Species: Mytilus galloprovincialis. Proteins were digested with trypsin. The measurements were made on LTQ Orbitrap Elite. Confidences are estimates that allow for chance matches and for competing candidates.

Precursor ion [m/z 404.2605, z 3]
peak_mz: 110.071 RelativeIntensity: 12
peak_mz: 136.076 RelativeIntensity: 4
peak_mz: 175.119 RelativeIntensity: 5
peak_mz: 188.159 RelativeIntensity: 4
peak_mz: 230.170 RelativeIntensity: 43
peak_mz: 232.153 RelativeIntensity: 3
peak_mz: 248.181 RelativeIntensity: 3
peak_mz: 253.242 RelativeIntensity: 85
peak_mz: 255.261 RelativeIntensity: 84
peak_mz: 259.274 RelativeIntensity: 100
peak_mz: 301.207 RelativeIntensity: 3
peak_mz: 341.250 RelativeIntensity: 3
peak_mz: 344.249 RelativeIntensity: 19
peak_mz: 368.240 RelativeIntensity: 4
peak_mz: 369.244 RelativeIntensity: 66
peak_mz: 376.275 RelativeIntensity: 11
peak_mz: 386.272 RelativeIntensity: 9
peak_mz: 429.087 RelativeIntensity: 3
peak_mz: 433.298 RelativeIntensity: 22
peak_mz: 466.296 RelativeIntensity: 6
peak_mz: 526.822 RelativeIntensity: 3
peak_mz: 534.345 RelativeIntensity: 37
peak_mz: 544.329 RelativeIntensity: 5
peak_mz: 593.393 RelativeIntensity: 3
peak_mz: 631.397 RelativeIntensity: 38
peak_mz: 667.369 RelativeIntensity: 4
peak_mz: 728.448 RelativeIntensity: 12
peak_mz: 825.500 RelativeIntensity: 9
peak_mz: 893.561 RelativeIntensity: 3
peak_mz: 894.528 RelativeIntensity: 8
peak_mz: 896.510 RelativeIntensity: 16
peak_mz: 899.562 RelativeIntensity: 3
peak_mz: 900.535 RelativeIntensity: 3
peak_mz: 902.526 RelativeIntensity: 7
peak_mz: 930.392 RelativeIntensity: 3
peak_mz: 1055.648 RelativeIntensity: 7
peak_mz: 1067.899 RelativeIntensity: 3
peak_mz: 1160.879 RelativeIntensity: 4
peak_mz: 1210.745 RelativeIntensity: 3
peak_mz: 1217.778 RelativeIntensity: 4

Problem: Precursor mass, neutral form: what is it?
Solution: 1209.760 Da, i.e. (m/z − 1.00728) × 3.

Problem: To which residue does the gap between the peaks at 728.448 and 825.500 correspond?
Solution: It works out to 97.052, which fits proline (P) (residue mass 97.053).

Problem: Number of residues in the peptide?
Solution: Its length is 7 residues.

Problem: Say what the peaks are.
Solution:
| m/z | ion |
|---|---|
| 376.275 | y1 +K[TMT6plex] |
| 433.298 | y2 +G |
| 534.345 | y3 +T |
| 631.397 | y4 +P |
| 728.448 | y5 +P |
| 825.500 | y6 +P |
| 386.272 | b1 +[TMT6plex]-R |
| 466.296 | b2-NH3 |
| 230.170 | whole tag |

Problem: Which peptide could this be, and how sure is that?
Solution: [TMT6plex]-RPPPTGK[TMT6plex] (prob. 0.99)